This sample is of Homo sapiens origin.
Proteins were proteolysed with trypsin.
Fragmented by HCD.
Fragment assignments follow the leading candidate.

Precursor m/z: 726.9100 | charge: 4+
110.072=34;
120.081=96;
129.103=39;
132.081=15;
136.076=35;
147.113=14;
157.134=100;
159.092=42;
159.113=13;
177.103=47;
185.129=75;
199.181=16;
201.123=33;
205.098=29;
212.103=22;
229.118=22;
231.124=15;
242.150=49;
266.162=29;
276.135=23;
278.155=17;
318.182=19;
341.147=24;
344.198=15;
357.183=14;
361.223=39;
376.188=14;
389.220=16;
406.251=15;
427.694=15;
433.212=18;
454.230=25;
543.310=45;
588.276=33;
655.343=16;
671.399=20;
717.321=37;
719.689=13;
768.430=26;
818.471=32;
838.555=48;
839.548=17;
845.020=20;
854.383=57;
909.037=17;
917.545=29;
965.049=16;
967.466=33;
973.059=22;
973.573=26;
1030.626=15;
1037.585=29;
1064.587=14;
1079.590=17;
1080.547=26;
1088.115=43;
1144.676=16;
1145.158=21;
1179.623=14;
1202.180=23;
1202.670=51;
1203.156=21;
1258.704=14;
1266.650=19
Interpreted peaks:
157.13,a2
120.08,Imm-F
185.13,b2
242.15,b3
177.10,GF-CO internal
543.31,y4
1088.12,y17²⁺
129.10,y1-H2O
361.22,a4
110.07,Imm-H
201.12,LD-CO internal
818.47,y6
205.10,GF internal
1037.59,y16²⁺
917.55,y7
266.16,KH internal
276.14,AGF internal
1202.18,y19²⁺
973.06,y15²⁺
229.12,LD internal
671.40,y5
318.18,GFL internal
433.21,GFLD internal
1079.59,y17-NH3²⁺
909.04,y14²⁺
278.16,y2
389.22,b4
406.25,y3
1030.63,y8
147.11,y1
1258.70,y20²⁺
376.19,FLD internal
Ranked matches:
#1 LAGFLDLTEQEFRIQLLVFKHKMK | 99%
Precursor mass error: +0.5 ppm | Share of listed intensity explained: 57% | Bond coverage: 16 of 23 | Protein match: Eukaryotic translation initiation factor 3 subunit L (EIF3L, Q9Y262) | Neutral mass: 2903.611 Da | Order not shown by the fragments: L1-A2, D6-L7, E11-L16